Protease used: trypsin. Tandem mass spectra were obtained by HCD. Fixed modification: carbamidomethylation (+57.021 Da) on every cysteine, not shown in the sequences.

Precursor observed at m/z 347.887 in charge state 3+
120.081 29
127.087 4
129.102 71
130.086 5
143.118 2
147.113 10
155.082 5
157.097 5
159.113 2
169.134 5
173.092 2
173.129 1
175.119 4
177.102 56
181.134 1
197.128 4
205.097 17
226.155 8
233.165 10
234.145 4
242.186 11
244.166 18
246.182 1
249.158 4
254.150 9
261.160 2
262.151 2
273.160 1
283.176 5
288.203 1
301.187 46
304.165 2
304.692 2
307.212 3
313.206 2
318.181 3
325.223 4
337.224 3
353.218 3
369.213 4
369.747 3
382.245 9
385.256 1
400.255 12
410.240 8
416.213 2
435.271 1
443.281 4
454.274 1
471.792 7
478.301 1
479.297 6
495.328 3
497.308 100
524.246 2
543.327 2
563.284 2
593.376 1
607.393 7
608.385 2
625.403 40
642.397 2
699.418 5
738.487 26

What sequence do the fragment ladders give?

Precursor neutral mass is 1040.639 Da (m/z 347.887, charge state 3+).

Take water plus a proton (19.018) as the start and read the y series from the C-terminus:
y1 147.113: +128.095 = K
y2 244.166: +97.053 = P
y3 301.187: +57.021 = G
y4 400.255: +99.068 = V
y5 497.308: +97.053 = P
y6 625.403: +128.095 = K
y7 738.487: +113.084 = L/I
From the last y ion to the whole peptide (MH+): 303.16 = maybe F + R; order not shown

b series from the N-terminal end, starting value H+ (1.007):
b(n) 157.097: +156.090 = maybe R, or G + V; order not shown
b(n) 304.165: +147.068 = F
b(n) 642.397: +338.232 = a stretch of undetermined residues

That gives (156.090 Da)FLKPVGPK; these steps do not settle the rest. Leu and Ile weigh the same, so both are written L.

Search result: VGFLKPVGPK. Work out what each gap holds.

156.090 = VG (calculated 156.090)
Total: 1040.638 Da calculated, 1040.639 Da from the precursor.

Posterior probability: 99%
Fragment ions: imm. F at 120.081; int GP-28 at 127.087; a2 at 129.102; y1-17 at 130.086; y1 at 147.113; int GP at 155.082; b2 at 157.097; int PV-28 at 169.134; int GF-28 at 177.102; int PV at 197.128; int GF at 205.097; y2-18 at 226.155; int FL-28 at 233.165; int LK at 242.186; y2 at 244.166; y5^2 at 249.158; int PVG at 254.150; int FL at 261.160; y3-18 at 283.176; y3 at 301.187; b3 at 304.165; y6-17^2 at 304.692; y6^2 at 313.206; int GFL at 318.181; int KPV at 325.223; y7^2 at 369.747; y4-18 at 382.245; y4 at 400.255; y8^2 at 443.281; y9^2 at 471.792; y5 at 497.308; y6 at 625.403; b6 at 642.397; y7 at 738.487